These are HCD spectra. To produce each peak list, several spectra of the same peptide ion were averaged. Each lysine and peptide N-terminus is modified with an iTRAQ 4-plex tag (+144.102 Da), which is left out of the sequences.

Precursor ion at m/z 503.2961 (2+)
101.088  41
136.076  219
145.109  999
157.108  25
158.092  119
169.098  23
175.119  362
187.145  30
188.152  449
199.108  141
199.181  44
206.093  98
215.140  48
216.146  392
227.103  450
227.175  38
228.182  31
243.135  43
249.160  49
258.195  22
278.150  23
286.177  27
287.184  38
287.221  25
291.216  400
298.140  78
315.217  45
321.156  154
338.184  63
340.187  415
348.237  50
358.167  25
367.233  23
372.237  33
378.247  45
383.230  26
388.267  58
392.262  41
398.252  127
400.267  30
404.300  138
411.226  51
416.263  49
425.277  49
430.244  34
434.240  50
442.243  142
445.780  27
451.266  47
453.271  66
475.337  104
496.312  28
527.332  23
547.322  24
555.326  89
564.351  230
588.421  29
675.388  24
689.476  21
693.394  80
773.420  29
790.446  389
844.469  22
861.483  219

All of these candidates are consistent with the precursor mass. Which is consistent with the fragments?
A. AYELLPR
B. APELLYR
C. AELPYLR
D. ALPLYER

Final answer: B, APELLYR. Matched b and y ions by option: 3 for A, 9 for B, 5 for C and 3 for D.

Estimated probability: 0.99
Interpreted peaks: Y immonium = 136.08 | whole tag = 145.11 | y(1)-H2O = 157.11 | y(1)-NH3 = 158.09 | y(1) = 175.12 | a(1) = 188.15 | b(1) = 216.15 | y(2)-NH3 = 321.16 | y(2) = 338.18 | int PEL = 340.19 | y(3)-NH3 = 434.24 | b(3) = 442.24 | y(3) = 451.27 | int PELL = 453.27 | a(4) = 527.33 | y(4)-NH3 = 547.32 | b(4) = 555.33 | y(4) = 564.35 | y(5)-H2O = 675.39 | y(5) = 693.39 | y(6)-NH3 = 773.42 | y(6) = 790.45